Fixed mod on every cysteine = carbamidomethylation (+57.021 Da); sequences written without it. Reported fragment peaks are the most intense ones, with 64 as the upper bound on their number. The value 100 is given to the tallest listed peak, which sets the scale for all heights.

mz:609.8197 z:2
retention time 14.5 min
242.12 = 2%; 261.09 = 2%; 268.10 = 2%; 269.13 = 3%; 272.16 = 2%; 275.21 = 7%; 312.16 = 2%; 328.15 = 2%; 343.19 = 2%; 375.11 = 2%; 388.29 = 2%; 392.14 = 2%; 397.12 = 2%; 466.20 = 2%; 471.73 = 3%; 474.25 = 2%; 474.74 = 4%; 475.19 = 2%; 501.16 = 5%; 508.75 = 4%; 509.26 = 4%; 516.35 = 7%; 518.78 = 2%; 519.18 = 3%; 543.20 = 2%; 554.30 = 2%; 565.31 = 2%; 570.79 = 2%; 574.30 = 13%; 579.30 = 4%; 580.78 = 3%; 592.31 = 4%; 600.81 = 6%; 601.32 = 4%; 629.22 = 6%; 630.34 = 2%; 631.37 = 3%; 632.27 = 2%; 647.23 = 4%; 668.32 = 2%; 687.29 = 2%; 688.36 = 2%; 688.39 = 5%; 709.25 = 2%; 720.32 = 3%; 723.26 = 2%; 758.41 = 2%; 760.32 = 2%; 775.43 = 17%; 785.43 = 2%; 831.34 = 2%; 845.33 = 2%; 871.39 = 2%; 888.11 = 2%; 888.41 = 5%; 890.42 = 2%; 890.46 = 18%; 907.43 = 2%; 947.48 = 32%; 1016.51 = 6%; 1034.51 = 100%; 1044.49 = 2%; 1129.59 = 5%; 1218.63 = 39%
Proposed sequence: AISGDSGDQLKK
Conf.: firm
Formula: C50H87N15O20
Precursor error: -0.3 ppm
Matched intensity: 72%
Cleavages seen: 10 of 11
Protein's organism: Caulobacter vibrioides
Ions assigned:
242.12 = 2% ?; 261.09 = 2% ?; 268.10 = 2% ?; 269.13 = 3% ?; 272.16 = 2% b3; 275.21 = 7% y2; 312.16 = 2% ?; 328.15 = 2% ?; 343.19 = 2% ?; 375.11 = 2% int. DSGD; 388.29 = 2% y3; 392.14 = 2% ?; 397.12 = 2% ?; 466.20 = 2% ?; 471.73 = 3% ?; 474.25 = 2% y9^2; 474.74 = 4% ?; 475.19 = 2% ?; 501.16 = 5% ?; 508.75 = 4% y10-H2O^2; 509.26 = 4% ?; 516.35 = 7% y4; 518.78 = 2% ?; 519.18 = 3% ?; 543.20 = 2% ?; 554.30 = 2% ?; 565.31 = 2% ?; 570.79 = 2% ?; 574.30 = 13% y11^2; 579.30 = 4% ?; 580.78 = 3% ?; 592.31 = 4% ?; 600.81 = 6% p-H2O^2; 601.32 = 4% ?; 629.22 = 6% ?; 630.34 = 2% ?; 631.37 = 3% y5; 632.27 = 2% ?; 647.23 = 4% ?; 668.32 = 2% ?; 687.29 = 2% ?; 688.36 = 2% ?; 688.39 = 5% y6; 709.25 = 2% ?; 720.32 = 3% ?; 723.26 = 2% ?; 758.41 = 2% y7-NH3; 760.32 = 2% ?; 775.43 = 17% y7; 785.43 = 2% ?; 831.34 = 2% b9; 845.33 = 2% ?; 871.39 = 2% ?; 888.11 = 2% ?; 888.41 = 5% ?; 890.42 = 2% ?; 890.46 = 18% y8; 907.43 = 2% ?; 947.48 = 32% y9; 1016.51 = 6% y10-H2O; 1034.51 = 100% y10; 1044.49 = 2% ?; 1129.59 = 5% y11-H2O; 1218.63 = 39% p

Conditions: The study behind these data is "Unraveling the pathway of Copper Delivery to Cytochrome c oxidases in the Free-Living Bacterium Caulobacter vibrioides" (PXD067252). Biological source: Caulobacter vibrioides NA1000. Experimental condition: strain: NA1000; material: whole cells. Proteins were proteolysed with trypsin. The spectra were recorded on timsTOF Pro.